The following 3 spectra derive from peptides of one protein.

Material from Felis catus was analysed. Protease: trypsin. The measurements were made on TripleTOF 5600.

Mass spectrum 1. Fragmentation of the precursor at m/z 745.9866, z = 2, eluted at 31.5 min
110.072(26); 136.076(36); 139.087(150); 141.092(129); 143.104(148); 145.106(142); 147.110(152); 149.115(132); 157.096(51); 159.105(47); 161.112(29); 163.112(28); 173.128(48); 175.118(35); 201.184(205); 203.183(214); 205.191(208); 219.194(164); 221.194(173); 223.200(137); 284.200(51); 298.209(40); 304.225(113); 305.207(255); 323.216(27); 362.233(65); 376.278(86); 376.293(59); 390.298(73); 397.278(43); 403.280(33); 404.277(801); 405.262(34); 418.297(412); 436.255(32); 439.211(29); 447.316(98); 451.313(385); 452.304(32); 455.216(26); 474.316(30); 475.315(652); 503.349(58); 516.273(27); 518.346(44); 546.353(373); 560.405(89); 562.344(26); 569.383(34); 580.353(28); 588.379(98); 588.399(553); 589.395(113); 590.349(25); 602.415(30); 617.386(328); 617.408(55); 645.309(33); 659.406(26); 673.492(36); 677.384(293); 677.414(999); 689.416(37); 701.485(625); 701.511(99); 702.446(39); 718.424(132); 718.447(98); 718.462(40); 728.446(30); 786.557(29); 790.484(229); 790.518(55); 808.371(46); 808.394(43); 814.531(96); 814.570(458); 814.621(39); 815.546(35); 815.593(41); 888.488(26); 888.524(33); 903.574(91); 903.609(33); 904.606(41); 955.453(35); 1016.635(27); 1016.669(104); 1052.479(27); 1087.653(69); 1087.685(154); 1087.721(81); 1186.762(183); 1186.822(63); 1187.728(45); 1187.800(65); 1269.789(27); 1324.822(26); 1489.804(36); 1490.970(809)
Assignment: [iTRAQ8plex]-VAILIPEK[iTRAQ8plex] (0.99)
Peak annotations: 677.414 -> y3 | 1490.970 -> precursor | 404.277 -> b1 | 475.315 -> b2 | 701.485 -> b4 | 588.399 -> b3 | 814.570 -> b5 | 451.313 -> y1 | 790.484 -> y4 | 1087.685 -> y7 | 1016.669 -> y6 | 447.316 -> a2 | 903.574 -> y5 | 560.405 -> a3 | 376.293 -> a1 | 298.209 -> int. AIL | 580.353 -> y2 | 562.344 -> y2-H2O | 659.406 -> y3-H2O

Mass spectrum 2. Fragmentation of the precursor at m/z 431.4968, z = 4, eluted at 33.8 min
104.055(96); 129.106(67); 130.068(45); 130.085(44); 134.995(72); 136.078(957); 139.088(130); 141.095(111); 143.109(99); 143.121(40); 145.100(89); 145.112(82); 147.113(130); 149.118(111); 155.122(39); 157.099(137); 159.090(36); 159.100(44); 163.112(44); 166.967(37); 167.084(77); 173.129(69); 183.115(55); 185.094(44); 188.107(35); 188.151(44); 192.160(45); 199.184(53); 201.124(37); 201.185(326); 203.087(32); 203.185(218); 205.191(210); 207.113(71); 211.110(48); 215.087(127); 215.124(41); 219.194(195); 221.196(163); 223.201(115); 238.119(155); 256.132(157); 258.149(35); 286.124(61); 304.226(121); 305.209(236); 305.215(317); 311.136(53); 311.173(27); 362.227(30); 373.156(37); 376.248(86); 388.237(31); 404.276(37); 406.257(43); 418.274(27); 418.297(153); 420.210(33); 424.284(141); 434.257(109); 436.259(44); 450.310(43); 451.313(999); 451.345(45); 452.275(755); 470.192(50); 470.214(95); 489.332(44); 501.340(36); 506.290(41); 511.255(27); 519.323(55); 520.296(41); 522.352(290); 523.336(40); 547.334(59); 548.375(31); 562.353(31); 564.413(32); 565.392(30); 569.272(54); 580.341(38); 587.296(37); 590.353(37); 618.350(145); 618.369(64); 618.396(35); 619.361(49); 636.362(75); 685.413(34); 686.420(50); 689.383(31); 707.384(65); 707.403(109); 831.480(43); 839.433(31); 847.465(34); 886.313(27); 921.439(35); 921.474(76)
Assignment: [iTRAQ8plex]-FPSAMTVYAK[iTRAQ8plex] (0.99)
Peak annotations: 451.313 -> y1 | 136.078 -> imm(Y) | 452.275 -> b1 | 522.352 -> y2 | 305.209 -> tag ion | 618.350 -> b3-H2O | 424.284 -> a1 | 434.257 -> y5-H2O++ | 707.403 -> b4 | 104.055 -> imm(M) | 921.474 -> b6-H2O | 636.362 -> b3 | 685.413 -> y3 | 689.383 -> b4-H2O

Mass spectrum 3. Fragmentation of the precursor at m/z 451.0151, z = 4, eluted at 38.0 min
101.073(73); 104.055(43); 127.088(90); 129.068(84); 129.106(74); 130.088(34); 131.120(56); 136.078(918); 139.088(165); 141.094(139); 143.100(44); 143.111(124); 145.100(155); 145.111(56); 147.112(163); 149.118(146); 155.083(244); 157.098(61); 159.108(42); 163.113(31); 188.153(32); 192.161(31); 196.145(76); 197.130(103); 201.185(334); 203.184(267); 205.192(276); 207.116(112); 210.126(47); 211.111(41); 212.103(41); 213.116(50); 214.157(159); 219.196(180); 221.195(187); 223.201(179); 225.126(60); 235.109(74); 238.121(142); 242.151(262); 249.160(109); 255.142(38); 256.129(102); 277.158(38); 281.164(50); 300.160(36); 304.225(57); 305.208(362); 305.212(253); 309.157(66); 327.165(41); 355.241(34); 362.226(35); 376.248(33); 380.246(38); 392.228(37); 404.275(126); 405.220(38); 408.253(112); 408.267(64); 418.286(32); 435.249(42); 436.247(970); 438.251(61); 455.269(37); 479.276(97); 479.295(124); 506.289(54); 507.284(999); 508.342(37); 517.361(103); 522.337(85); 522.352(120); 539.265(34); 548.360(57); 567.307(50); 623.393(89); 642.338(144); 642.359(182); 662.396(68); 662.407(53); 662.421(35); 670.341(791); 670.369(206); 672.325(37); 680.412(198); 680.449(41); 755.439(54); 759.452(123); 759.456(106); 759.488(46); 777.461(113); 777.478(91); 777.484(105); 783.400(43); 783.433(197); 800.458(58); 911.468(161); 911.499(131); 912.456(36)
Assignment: [iTRAQ8plex]-MAYLQIPGTAK[iTRAQ8plex] (0.99)
Peak annotations: 507.284 -> b2 | 436.247 -> b1 | 136.078 -> imm(Y) | 670.341 -> b3 | 305.208 -> tag ion | 680.412 -> y4 | 783.433 -> b4 | 642.359 -> a3 | 911.499 -> b5 | 479.295 -> a2 | 522.352 -> y2 | 408.253 -> a1 | 759.456 -> y5-H2O | 777.478 -> y5 | 623.393 -> y3 | 662.407 -> y4-H2O | 104.055 -> imm(M) | 327.165 -> int. PGTA

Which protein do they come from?
Calcium-activated chloride channel regulator 1 (CLCA1, A0ABI7YQI1).

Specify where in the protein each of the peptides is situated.
VAILIPEK (77-84), MAYLQIPGTAK (550-560), FPSAMTVYAK (604-613).

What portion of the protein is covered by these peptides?
Coverage: 29 of 913 residues, 3%.